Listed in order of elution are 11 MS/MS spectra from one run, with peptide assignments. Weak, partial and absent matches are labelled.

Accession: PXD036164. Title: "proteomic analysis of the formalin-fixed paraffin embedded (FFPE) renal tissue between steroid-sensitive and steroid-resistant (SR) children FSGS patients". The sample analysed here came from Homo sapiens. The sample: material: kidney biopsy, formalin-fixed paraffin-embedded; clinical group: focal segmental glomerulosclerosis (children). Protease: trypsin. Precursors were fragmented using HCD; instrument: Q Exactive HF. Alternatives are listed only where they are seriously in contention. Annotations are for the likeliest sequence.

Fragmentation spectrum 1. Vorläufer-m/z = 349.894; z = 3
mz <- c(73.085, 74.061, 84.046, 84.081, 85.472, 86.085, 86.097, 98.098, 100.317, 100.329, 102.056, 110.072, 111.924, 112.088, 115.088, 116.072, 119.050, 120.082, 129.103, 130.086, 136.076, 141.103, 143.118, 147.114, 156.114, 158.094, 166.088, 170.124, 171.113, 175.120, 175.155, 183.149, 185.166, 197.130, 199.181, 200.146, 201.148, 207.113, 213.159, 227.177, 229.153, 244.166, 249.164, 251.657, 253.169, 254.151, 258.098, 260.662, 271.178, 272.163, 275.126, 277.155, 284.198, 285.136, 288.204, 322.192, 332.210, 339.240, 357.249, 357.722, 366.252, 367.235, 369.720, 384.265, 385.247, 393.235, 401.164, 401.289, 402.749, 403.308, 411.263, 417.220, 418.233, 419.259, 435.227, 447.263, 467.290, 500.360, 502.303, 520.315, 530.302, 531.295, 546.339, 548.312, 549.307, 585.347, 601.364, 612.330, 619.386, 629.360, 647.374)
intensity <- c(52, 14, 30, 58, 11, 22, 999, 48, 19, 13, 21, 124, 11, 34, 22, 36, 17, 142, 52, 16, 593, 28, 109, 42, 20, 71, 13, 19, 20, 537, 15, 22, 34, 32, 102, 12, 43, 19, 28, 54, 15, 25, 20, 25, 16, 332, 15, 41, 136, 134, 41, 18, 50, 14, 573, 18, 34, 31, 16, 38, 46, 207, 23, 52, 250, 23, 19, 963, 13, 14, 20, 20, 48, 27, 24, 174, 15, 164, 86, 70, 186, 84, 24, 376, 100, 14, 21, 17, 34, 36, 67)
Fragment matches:
  175.120 y1 +R
  288.204 y2 +L
  401.289 y3 +L
  201.148 y3^2
  500.360 y4 +V
  272.163 b2 +EK[Methyl]
  385.247 b3 +I
  548.312 b4 +Y
  647.374 b5 +V
  158.094 y1-NH3
  271.178 y2-NH3
  384.265 y3-NH3
  254.151 b2-H2O
  367.235 b3-H2O
  530.302 b4-H2O
  102.056 a1
  244.166 a2
  357.249 a3
  520.315 a4
  619.386 a5
  185.166 int. VL-CO
  199.181 int. LL-CO
  213.159 int. VL
  227.177 int. LL
  277.155 int. IY
  84.046 E-H2O immonium
  86.097 L/I immonium
  112.088 R-NH3 immonium
  136.076 Y immonium
Hits:
  EK[Methyl]IYVLLR: favoured
  E[Methyl]KIYVLLR: outside chance

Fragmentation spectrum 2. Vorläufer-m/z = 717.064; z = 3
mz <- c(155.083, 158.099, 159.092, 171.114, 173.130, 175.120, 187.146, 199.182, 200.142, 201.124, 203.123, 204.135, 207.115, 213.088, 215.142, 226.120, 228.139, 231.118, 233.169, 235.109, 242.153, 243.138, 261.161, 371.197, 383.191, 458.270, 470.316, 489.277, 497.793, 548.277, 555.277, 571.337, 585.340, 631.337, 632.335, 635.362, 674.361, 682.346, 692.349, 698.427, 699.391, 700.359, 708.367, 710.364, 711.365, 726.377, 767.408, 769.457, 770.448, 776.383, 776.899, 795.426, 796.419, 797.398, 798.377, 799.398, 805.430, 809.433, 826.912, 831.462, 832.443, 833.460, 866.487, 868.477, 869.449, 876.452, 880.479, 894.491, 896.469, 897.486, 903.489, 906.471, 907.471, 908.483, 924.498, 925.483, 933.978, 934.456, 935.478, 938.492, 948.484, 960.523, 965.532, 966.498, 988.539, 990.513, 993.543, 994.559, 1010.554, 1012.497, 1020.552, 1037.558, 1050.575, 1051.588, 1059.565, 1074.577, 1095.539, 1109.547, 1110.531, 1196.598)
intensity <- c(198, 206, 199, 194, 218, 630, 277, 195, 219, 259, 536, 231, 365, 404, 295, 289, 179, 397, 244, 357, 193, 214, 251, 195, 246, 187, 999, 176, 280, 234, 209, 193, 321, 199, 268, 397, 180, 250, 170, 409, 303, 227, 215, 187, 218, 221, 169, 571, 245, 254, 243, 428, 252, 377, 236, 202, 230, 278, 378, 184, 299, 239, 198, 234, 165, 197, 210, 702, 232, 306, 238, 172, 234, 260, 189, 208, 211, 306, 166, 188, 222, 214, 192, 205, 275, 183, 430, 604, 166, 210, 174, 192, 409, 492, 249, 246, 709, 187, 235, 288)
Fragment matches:
  175.120 y1 +R
  470.316 y4 +PVV
  585.340 y5 +D
  698.427 y6 +L
  769.457 y7 +A
  994.559 y9 +PQ
  497.793 y9^2
  1051.588 y10 +G
  171.114 b2 +AV
  228.139 b3 +G
  726.377 b14^2
  938.492 b18^2
  880.479 y8-NH3
  489.277 y9-NH3^2
  682.346 b13-NH3^2
  200.142 a3
Hits:
  AVGMH[Carbamidomethyl]SFLVVGPQALDPVVR: outside chance
  [Carbamidomethyl]-AVGMHSFLVVGPQALDPVVR: outside chance

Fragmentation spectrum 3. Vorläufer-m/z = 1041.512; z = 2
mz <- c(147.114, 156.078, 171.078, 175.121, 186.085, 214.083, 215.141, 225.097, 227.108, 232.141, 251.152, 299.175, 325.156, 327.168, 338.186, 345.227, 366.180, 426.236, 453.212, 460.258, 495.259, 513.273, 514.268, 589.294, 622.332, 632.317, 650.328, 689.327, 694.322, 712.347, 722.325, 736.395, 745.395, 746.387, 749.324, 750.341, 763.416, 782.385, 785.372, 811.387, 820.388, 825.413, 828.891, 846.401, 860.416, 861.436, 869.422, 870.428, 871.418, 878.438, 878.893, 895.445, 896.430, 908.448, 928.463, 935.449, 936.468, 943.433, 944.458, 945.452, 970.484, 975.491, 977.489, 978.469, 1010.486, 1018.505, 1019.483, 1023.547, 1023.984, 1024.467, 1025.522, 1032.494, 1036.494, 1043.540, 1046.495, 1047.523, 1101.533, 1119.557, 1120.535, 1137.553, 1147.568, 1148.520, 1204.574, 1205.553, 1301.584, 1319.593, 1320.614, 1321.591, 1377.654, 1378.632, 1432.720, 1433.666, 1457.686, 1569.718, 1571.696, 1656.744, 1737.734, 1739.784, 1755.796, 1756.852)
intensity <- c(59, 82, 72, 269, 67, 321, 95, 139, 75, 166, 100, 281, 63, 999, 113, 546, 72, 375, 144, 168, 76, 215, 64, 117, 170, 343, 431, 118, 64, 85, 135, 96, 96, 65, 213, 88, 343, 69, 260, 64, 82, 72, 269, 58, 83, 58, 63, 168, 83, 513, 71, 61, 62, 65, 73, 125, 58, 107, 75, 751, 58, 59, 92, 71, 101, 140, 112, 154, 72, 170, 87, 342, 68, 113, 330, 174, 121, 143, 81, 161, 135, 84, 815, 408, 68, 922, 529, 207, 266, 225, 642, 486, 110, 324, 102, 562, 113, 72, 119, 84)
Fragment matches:
  175.121 y1 +R
  232.141 y2 +G
  345.227 y3 +I
  460.258 y4 +D
  589.294 y5 +E
  749.324 y6 +C[Carbamidomethyl]
  945.452 y8 +PV
  1046.495 y9 +T
  1204.574 y11 +GT
  1319.593 y12 +D
  1569.718 y14 +HL
  785.372 y14^2
  1656.744 y15 +S
  828.891 y15^2
  970.484 y18^2 +ALV
  214.083 b2 +[Formyl]-NA
  327.168 b3 +L
  426.236 b4 +V
  513.273 b5 +S
  650.328 b6 +H
  763.416 b7 +L
  878.438 b8 +D
  935.449 b9 +G
  1036.494 b10 +T
  1137.553 b11 +T
  1301.584 y12-H2O
  820.388 y15-NH3^2
  869.422 y16-H2O^2
  495.259 b5-H2O
  632.317 b6-H2O
  745.395 b7-H2O
  746.387 b7-NH3
  860.416 b8-H2O
  1018.505 b10-H2O
  1019.483 b10-NH3
  1119.557 b11-H2O
  1120.535 b11-NH3
  186.085 a2
  299.175 a3
  622.332 a6
  1032.494 precursor-H2O^2
  225.097 int. SH
  251.152 int. HL
  338.186 int. SHL
  366.180 int. HLD
  453.212 int. SHLD
Hits:
  [Formyl]-NALVSHLDGTTPVC[Carbamidomethyl]EDIGR: probable

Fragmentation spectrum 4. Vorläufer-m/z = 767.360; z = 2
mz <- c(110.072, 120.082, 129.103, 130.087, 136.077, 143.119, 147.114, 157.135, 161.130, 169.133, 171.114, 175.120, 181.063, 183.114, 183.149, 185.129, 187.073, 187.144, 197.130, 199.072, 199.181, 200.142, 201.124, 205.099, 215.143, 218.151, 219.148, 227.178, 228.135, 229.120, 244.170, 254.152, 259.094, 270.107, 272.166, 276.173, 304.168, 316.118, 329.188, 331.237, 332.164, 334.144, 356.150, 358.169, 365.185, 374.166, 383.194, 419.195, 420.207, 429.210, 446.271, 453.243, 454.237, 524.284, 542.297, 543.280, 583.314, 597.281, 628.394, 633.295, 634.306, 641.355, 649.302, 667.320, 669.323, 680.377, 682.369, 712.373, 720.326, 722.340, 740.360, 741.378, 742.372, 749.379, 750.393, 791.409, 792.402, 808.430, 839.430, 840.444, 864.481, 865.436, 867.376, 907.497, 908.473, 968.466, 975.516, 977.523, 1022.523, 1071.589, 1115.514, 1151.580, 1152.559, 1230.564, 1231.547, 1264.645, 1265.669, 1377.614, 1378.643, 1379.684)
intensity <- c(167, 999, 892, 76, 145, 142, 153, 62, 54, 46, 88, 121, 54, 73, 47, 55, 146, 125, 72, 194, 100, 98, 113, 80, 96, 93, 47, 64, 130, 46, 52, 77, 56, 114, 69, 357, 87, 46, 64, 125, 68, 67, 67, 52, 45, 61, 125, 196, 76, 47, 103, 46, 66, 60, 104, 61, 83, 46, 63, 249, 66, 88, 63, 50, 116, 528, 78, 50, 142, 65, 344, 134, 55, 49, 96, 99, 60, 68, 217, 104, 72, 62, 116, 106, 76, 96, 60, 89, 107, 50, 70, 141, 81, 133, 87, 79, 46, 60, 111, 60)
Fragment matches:
  147.114 y1 +K
  633.295 y5
  720.326 y6 +S
  1115.514 y9 +FTF
  1377.614 y11 +FD
  304.168 b2 +[Carbamidomethyl]-VF
  419.195 b3 +D
  667.320 b5 +FT
  130.087 y1-NH3
  649.302 b5-H2O
  129.103 a1
  276.173 a2
  332.164 int. FSP
  356.150 int. PEE
  120.082 F immonium
Hits:
  [Carbamidomethyl]-VFDFTFSPEEMK: favoured

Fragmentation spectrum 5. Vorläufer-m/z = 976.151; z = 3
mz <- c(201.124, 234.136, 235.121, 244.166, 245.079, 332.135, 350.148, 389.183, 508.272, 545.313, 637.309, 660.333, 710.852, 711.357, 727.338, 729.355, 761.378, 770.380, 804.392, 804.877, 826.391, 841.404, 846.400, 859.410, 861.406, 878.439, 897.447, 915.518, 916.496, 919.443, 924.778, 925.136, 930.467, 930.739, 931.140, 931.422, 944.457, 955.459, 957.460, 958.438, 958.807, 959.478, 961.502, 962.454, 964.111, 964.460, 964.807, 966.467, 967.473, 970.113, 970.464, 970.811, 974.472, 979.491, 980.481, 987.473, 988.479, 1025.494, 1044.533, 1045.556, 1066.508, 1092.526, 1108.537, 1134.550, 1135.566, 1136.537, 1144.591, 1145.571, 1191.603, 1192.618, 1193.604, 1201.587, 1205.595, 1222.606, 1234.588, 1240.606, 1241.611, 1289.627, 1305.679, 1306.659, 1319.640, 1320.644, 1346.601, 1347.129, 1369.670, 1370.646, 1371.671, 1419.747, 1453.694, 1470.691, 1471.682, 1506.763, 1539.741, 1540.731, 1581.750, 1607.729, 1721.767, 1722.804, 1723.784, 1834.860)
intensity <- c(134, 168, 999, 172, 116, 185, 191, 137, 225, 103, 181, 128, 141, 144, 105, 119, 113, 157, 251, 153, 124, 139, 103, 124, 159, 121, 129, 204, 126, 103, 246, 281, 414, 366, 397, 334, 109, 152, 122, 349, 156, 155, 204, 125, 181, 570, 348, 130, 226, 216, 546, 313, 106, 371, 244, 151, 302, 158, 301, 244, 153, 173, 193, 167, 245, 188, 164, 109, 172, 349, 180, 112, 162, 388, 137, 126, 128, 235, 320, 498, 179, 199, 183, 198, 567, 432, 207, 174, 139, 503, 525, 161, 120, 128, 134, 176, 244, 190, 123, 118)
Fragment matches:
  508.272 y3 +WFR
  637.309 y4 +E
  878.439 y6 +QI
  979.491 y7 +T
  1108.537 y8 +E
  1222.606 y9 +N
  1369.670 y10 +F
  1470.691 y11 +T
  1607.729 y12 +H
  804.392 y12^2
  861.406 y13^2 +N
  1834.860 y14 +L
  235.121 b2 +HP
  350.148 b3 +N[Deamidated]
  1092.526 b10
  1205.595 b11 +L
  1319.640 b12 +N
  660.333 b12^2
  974.472 b17^2
  1145.571 b20^2 +TQI
  961.502 y7-H2O
  1453.694 y11-NH3
  727.338 y11-NH3^2
  332.135 b3-H2O
  1539.741 b14-H2O
  1540.731 b14-NH3
  770.380 b14-H2O^2
  1136.537 b20-H2O^2
  1201.587 b21-NH3^2
  970.464 precursor-NH3^3
  1320.644 b12+i
  1471.682 y11+i
Hits:
  HPN[Deamidated]GTQETILLNHTFNETQIEWFR: probable

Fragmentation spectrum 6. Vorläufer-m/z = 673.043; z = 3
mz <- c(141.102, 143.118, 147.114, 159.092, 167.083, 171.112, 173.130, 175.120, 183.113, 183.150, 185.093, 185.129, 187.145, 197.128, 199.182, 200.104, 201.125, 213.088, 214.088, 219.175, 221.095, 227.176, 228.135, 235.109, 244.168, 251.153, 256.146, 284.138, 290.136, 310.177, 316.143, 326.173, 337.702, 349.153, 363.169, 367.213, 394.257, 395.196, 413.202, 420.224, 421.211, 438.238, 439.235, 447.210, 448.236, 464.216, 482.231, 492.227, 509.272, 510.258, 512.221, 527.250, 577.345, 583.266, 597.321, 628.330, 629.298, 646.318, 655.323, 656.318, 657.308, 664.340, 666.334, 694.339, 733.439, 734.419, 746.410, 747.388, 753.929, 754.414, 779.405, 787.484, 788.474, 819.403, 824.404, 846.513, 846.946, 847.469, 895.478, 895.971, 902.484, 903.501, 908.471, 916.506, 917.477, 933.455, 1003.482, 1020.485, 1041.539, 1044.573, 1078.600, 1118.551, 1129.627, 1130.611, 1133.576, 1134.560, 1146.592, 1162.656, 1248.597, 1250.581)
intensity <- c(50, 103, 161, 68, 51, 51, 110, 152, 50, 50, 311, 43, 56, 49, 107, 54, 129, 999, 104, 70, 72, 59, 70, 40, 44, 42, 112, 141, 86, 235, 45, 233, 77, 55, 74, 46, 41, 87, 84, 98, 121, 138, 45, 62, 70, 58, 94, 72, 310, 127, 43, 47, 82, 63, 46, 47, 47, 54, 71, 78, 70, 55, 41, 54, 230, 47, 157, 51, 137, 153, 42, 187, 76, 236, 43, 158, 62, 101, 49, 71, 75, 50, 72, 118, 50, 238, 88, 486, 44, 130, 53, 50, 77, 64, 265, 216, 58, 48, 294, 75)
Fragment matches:
  175.120 y1 +R
  577.345 y4 +PYK[Methyl]
  337.702 y5^2 +P
  787.484 y6 +L
  1129.627 y9 +NLD
  753.929 y12^2 +YTI
  846.946 y13^2 +W
  895.478 y14^2 +P
  597.321 y14^3
  228.135 b3 +GAV
  656.318 b6-H2O
  159.092 W immonium
Hits:
  GAVPWYTINLDLPPYK[Methyl]R: uncertain

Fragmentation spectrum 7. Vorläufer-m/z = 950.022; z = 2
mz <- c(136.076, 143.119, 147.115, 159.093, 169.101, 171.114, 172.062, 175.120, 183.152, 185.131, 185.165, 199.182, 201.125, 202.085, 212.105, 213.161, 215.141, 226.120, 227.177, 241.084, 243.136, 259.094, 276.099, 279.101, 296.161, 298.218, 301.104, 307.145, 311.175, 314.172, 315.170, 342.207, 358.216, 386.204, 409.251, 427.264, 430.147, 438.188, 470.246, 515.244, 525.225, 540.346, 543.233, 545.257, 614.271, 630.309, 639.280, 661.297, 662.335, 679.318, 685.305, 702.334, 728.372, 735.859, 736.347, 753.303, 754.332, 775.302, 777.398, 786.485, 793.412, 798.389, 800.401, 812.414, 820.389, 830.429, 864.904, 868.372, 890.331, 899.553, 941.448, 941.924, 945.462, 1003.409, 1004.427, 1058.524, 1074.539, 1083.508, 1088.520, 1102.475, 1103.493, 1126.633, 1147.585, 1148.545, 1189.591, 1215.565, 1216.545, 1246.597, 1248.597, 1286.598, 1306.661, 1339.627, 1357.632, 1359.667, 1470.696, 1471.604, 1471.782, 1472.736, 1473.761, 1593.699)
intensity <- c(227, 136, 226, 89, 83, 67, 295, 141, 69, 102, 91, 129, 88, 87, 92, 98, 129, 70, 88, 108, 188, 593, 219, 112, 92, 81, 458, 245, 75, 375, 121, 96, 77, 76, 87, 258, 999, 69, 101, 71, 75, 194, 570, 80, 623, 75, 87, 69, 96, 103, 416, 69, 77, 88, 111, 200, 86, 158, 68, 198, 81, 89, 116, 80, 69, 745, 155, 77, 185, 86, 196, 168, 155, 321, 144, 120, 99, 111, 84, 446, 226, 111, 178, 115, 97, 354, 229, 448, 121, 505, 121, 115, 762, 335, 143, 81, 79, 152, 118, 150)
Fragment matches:
  147.115 y1 +K
  662.335 y5
  830.429 y7 +PA
  945.462 y8 +D
  1058.524 y9 +L
  1189.591 y10 +M
  1246.597 y11 +G
  1359.667 y12 +L
  243.136 b2 +EL
  314.172 b3 +A
  540.346 b5 +IL
  812.414 y7-H2O
  728.372 y13-NH3^2
  296.161 b3-H2O
  409.251 b4-H2O
  215.141 a2
Hits:
  ELAILLGMLDPAEK[Methyl]DEK: uncertain
  ELAILLGMLDPAEKDE[Methyl]K: outside chance
  ELAILLGMLDPAE[Methyl]KDEK: outside chance
  ELAILLGMLDPAEKD[Methyl]EK: outside chance

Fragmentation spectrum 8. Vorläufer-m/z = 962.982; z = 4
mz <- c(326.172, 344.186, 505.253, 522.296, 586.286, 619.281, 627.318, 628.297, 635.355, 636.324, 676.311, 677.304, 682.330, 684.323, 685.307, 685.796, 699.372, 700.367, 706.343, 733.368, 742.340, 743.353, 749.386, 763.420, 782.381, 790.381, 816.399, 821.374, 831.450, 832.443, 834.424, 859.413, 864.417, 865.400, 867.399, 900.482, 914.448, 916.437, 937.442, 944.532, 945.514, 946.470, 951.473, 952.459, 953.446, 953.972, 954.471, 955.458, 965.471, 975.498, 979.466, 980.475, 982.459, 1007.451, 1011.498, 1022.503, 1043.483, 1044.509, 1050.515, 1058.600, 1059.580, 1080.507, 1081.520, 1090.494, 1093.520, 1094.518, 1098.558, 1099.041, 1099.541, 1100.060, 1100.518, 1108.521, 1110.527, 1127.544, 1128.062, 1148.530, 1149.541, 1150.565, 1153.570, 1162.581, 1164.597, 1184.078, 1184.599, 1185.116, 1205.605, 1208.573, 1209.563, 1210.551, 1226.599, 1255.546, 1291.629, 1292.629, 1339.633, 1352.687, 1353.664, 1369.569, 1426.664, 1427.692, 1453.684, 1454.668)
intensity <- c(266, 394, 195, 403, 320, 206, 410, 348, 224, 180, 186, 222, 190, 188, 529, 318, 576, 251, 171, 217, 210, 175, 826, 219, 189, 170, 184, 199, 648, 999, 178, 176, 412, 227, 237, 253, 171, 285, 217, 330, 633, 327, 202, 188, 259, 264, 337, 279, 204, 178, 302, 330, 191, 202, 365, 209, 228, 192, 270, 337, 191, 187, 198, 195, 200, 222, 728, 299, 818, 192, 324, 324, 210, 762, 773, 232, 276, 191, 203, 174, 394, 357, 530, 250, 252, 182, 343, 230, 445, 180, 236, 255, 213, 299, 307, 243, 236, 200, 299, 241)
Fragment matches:
  522.296 y4
  763.420 y6 +QI
  900.482 y7 +H
  1148.530 y9 +PC[Trioxidation]
  859.413 y14^2
  965.471 y16^2 +VL
  1050.515 y18^2 +GI
  1099.041 y19^2 +P
  1127.544 y20^2 +G
  1184.078 y21^2 +I
  914.448 y24^3 +FNI
  821.374 b7
  1255.546 b11
  1369.569 b12 +N
  685.307 b12^2
  505.253 y4-NH3
  619.281 b11-H2O^2
  951.473 b18-H2O^2
  1149.541 y9+i
Hits:
  DPNPM[Oxidation]HIDATFNIIGPGIVLSNPDRPC[Trioxidation]HQIDLFK: outside chance
  DP[Oxidation]NPMHIDATFNIIGPGIVLSNPDRPC[Trioxidation]HQIDLFK: outside chance
  DPNP[Oxidation]MHIDATFNIIGPGIVLSNPDRPC[Trioxidation]HQIDLFK: outside chance

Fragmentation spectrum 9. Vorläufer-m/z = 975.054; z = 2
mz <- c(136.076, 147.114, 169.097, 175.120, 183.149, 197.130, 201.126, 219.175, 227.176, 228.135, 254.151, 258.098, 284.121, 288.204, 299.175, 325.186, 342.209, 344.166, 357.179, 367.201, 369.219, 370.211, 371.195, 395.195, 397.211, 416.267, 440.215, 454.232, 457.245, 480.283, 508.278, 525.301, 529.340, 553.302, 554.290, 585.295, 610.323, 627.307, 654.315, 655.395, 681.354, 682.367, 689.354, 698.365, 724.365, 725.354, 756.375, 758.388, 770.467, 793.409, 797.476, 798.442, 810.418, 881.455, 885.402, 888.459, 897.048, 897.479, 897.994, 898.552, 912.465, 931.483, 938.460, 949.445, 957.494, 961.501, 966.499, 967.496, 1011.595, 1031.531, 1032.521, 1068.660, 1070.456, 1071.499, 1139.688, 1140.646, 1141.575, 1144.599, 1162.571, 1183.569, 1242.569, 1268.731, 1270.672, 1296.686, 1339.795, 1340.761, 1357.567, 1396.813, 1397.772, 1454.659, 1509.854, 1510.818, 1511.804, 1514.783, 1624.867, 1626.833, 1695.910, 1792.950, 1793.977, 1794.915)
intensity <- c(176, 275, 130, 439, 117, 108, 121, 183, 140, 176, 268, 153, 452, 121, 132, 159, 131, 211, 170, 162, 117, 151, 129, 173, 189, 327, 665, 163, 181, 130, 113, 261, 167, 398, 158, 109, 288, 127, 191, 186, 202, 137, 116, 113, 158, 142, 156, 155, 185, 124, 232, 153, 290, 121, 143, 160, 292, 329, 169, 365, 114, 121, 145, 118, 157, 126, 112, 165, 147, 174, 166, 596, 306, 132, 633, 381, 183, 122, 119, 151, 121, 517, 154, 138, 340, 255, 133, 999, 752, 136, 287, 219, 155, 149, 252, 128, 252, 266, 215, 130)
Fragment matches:
  175.120 y1 +R
  288.204 y2 +L
  416.267 y4 +GA
  529.340 y5 +L
  898.552 y8 +QQL
  1068.660 y10 +GL
  1139.688 y11 +A
  1268.731 y12 +E
  1339.795 y13 +A
  1396.813 y14 +G
  1509.854 y15 +L
  1695.910 y17 +AD
  254.151 b2 +[Carbamidomethyl]-VP
  325.186 b3 +A
  440.215 b4 +D
  553.302 b5 +L
  610.323 b6 +G
  681.354 b7 +A
  938.460 b10 +EAG
  342.209 y3-NH3
  1162.571 b12-NH3
  525.301 a5
  357.179 int. ADLG
  370.211 int. LQQ
  371.195 int. LGAE
  397.211 int. PADL
  454.232 int. PADLG
Hits:
  [Carbamidomethyl]-VPADLGAEAGLQQLLGALR: favoured

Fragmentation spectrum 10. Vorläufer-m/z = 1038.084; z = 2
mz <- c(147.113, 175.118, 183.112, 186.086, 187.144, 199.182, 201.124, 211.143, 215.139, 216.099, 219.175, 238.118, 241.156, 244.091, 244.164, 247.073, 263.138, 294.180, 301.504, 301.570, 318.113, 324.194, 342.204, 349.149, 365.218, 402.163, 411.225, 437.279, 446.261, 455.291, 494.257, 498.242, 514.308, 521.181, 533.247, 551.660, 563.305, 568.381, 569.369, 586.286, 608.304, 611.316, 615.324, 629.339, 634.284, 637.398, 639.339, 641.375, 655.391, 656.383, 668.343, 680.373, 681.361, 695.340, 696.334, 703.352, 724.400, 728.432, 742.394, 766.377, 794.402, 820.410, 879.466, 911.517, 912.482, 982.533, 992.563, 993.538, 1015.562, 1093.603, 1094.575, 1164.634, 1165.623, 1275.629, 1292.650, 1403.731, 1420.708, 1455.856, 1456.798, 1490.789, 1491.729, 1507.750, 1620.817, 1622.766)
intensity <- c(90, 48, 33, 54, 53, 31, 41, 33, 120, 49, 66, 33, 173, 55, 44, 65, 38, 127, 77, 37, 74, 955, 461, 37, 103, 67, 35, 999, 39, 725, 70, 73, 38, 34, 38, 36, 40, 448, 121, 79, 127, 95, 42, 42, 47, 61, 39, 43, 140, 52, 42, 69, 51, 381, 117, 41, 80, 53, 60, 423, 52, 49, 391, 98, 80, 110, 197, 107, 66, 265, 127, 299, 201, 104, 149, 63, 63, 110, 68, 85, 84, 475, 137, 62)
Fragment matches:
  147.113 y1 +K
  294.180 y2 +F
  365.218 y3 +A
  494.257 y4 +E
  608.304 y5 +N
  695.340 y6 +S
  766.377 y7 +A
  879.466 y8 +L
  1093.603 y10 +TL
  1164.634 y11 +A
  1507.750 y14 +SQQ
  241.156 b2 +[Formyl]-LV
  342.204 b3 +T
  455.291 b4 +L
  568.381 b5 +I
  655.391 b6 +S
  911.517 b8 +QQ
  1403.731 y13-NH3
  324.194 b3-H2O
  437.279 b4-H2O
  637.398 b6-H2O
  183.112 int. VT-H2O
  187.144 int. TL-CO
  201.124 int. VT
  215.139 int. TL
  216.099 int. SQ
  402.163 int. ASNE
Hits:
  [Formyl]-LVTLISQQATLLASNEAFK: probable

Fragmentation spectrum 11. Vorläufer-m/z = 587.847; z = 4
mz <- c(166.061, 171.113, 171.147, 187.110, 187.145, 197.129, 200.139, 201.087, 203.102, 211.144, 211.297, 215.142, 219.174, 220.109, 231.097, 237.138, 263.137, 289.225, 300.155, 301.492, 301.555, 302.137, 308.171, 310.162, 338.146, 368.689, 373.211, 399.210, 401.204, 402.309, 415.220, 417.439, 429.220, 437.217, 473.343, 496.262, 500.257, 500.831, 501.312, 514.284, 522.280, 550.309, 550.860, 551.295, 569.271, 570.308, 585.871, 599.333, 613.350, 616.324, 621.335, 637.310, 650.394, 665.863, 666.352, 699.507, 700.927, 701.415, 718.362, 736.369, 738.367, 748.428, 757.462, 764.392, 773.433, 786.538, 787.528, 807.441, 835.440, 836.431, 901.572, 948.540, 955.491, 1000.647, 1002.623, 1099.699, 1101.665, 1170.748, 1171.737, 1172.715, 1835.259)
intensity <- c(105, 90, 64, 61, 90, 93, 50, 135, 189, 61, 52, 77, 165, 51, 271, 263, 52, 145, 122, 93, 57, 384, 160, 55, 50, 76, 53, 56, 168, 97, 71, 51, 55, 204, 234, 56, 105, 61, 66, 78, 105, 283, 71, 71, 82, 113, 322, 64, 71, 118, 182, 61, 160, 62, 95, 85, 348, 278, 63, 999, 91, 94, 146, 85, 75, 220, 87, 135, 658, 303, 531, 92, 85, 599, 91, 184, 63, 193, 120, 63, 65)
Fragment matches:
  289.225 y2 +K[Methyl]K
  402.309 y3 +I
  473.343 y4 +A
  699.507 y6 +IL
  786.538 y7 +S
  901.572 y8 +D
  1000.647 y9 +V
  500.831 y9^2
  1099.699 y10 +V
  1170.748 y11 +A
  585.871 y11^2
  650.394 y12^2 +E
  700.927 y13^2 +T
  757.462 y14^2 +L
  237.138 b2 +VH
  308.171 b3 +A
  437.217 b4 +E
  550.309 b5 +L
  621.335 b6 +A
  736.369 b7 +D
  368.689 b7^2
  835.440 b8 +V
  718.362 b7-H2O
  616.324 b12-H2O^2
  665.863 b13-H2O^2
  807.441 a8
  171.113 int. AV
  187.145 int. LT-CO
  197.129 int. LT-H2O
  201.087 int. AE
  203.102 int. TE-CO
  215.142 int. LT
  231.097 int. TE
  300.155 int. LAD
  302.137 int. TEA
  338.146 int. HAE
  401.204 int. TEAV
  415.220 int. LTEA
Hits:
  VHAELADVLTEAVVDSILAIK[Methyl]K: favoured
  VHAELADVLTEAVVDSILAIKK[Methyl]: outside chance